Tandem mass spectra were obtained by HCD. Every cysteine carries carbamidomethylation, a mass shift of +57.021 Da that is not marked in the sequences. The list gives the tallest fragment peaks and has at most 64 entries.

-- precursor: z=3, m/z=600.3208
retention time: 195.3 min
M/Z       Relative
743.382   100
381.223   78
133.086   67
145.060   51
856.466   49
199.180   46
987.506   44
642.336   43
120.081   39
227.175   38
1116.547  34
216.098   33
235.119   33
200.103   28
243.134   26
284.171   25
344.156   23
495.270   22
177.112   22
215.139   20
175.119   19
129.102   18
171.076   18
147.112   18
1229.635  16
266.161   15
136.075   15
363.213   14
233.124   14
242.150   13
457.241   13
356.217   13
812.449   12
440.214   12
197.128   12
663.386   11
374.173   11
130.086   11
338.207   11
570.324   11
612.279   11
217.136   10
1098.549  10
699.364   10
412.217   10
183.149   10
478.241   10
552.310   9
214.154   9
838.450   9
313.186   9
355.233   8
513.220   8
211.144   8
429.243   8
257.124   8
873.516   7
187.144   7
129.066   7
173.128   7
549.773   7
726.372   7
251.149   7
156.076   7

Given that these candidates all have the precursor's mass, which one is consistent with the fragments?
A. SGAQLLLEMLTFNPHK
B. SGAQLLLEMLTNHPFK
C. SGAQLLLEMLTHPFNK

A, which is SGAQLLLEMLTFNPHK. Matches among the b and y ions: 16 for A, 13 for B and 13 for C.

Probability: 99%
Matched peaks: Imm-F at 120.08, internal GA at 129.07, y1-H2O+ at 129.10, y1-NH3+ at 130.09, b2+ at 145.06, y1+ at 147.11, internal LT-CO at 187.14, internal LT-H2O at 197.13, internal LL-CO at 199.18, internal AQ at 200.10, internal QL-CO at 214.15, internal LT at 215.14, b3+ at 216.10, internal LL at 227.18, internal PH at 235.12, internal QL at 242.15, internal LE at 243.13, internal GAQ at 257.12, y2-H2O+ at 266.16, y2+ at 284.17, internal AQL at 313.19, internal LLE-H2O at 338.21, b4+ at 344.16, internal QLL at 355.23, internal LLE at 356.22, y3-H2O+ at 363.21, internal LEM at 374.17, y3+ at 381.22, a5+ at 429.24, b5-NH3+ at 440.21, b5+ at 457.24, y4-NH3+ at 478.24, y4+ at 495.27, y9-H2O++ at 549.77, b6-H2O+ at 552.31, b6+ at 570.32, y5+ at 642.34, y6+ at 743.38, b8+ at 812.45, y7-H2O+ at 838.45, y7+ at 856.47, y8+ at 987.51, y9+ at 1116.55, y10+ at 1229.64